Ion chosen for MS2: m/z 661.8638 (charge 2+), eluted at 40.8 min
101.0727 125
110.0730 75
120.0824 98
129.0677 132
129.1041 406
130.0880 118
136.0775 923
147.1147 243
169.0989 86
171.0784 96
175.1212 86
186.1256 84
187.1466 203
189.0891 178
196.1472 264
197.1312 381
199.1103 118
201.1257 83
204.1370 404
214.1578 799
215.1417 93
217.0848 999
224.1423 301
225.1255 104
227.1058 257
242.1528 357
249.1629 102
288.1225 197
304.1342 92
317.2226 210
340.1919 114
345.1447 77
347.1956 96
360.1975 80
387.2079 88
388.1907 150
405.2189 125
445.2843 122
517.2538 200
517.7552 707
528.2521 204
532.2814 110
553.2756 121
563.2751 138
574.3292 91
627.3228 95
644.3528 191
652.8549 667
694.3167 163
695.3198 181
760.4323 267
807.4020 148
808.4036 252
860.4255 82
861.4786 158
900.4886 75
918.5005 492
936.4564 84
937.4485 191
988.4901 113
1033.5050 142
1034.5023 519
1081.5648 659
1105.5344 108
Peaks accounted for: y1 147.1147 | y2 204.1370 | y3 317.2226 | y4 445.2843 | y5 574.3292 | y7 760.4323 | y8 861.4786 | y9 918.5005 | y10 1081.5648 | b2 242.1528 | b3 405.2189 | y1-H2O 129.1041 | y1-NH3 130.0880 | y2-H2O 186.1256 | y9-H2O 900.4886 | y10-H2O^2+ 532.2814 | b2-H2O 224.1423 | b2-NH3 225.1255 | b3-H2O 387.2079 | b3-NH3 388.1907 | b6-H2O 644.3528 | b8-H2O 860.4255 | b9-H2O 988.4901 | a1 101.0727 | a2 214.1578 | prec-H2O^2+ 652.8549 | int TV 201.1257 | int SEQ 345.1447 | Y immonium 136.0775
Ranking:
* QLYGTVSEQIGK (near certain, 99%)
Chemical formula: C58H95N15O20
Calculated monoisotopic mass: 1321.6878 Da
Looks chimeric with: TDAPELMTDAEK [z=2] - b2 217.0848 | b3 288.1225 | y3 347.1956 | y5 563.2751 | y6 694.3167 | y7 807.4020 | y9 1033.5050

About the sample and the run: Experimental condition: material: bacterial cells; medium: meat simulation medium; time: exponential growth phase. The digesting enzyme was trypsin. How were the spectra acquired? On Q Exactive HF-X, using HCD.